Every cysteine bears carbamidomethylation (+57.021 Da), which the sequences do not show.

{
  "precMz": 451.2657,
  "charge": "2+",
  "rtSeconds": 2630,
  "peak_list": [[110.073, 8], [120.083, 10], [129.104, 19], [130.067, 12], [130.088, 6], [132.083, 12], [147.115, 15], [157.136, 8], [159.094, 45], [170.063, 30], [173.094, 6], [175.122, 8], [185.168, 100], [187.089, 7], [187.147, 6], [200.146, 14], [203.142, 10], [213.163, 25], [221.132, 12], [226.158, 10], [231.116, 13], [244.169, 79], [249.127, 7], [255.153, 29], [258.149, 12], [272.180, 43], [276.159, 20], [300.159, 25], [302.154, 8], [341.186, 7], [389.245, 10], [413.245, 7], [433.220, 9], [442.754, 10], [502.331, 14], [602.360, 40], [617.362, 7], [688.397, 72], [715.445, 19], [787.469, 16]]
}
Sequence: WLGTSIPK, 0.98
Modified residues: none; Chemical formula: C43H68N10O11; Calculated mass: 900.5069 Da; Precursor mass error: +11.0 ppm; Intensity explained: 32%; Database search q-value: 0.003; Source protein: Cytochrome O ubiquinol oxidase (BTBSAS_260008, A0A1D2KYQ8); Location: 93-100; Taxon: Brochothrix thermosphacta; Measured neutral mass: 900.517 Da; Residues the ladder does not order: G3-I6
Ions assigned: 130.088 = y1-NH3+; 147.115 = y1+; 159.094 = W immonium; 244.169 = y2+; 272.180 = a2+; 442.754 = p-NH3++; 602.360 = y6+; 715.445 = y7+

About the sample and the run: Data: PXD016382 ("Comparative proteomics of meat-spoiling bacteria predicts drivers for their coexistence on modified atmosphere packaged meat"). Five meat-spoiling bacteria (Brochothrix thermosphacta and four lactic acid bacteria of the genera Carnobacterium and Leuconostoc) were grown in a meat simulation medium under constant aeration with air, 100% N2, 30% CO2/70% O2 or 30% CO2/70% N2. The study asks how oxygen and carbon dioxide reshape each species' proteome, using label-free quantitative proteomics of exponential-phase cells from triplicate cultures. Conditions of this sample: material: bacterial cells; medium: meat simulation medium; time: exponential growth phase. The digesting enzyme was trypsin. Instrument and fragmentation method: Q Exactive HF-X, HCD.